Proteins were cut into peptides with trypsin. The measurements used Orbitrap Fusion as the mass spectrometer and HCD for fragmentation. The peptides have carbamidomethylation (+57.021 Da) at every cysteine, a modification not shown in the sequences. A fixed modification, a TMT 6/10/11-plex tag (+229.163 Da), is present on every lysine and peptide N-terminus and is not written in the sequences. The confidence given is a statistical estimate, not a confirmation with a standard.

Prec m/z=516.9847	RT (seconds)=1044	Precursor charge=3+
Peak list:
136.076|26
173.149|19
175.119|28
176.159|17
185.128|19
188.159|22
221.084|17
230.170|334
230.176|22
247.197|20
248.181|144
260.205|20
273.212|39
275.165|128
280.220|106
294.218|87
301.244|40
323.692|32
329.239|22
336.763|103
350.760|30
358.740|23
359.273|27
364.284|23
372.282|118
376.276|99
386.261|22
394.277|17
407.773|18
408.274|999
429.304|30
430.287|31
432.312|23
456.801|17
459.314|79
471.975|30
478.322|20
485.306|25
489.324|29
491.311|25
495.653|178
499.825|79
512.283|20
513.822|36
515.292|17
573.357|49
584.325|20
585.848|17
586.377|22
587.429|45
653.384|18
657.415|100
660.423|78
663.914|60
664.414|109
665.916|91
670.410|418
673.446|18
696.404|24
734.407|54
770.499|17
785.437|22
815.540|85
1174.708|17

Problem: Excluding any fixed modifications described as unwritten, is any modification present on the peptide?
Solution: Yes - oxidation on M6.

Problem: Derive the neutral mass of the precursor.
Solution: The expression (m/z − 1.00728) × 3 evaluates to 1547.932 Da.

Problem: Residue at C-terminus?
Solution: Lysine, symbol K.

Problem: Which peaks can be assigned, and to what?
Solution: 376.276: y1, 734.407: y4, 587.429: b1, 294.218: b1^2, 350.760: b2^2, 815.540: b3, 408.274: b3^2, 456.801: b4^2, 513.822: b5^2, 459.314: y2-CH4SO, 573.357: y3-CH4SO, 670.410: y4-CH4SO, 785.437: y5-CH4SO, 495.653: precursor-CH4SO^3, 230.170: cleaved tag

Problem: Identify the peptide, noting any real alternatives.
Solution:
#1 KIDPNM[Oxidation]K	confident

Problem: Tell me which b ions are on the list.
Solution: b1, b2, b3, b4 and b5.

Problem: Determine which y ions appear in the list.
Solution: y1 and y4.

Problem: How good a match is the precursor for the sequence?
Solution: The error is +0.6 ppm, given a calculated m/z of 516.9844.

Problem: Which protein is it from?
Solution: Cytoplasmic dynein 1 light intermediate chain 1 (Dync1li1, Q9QXU8), residues 429 to 435.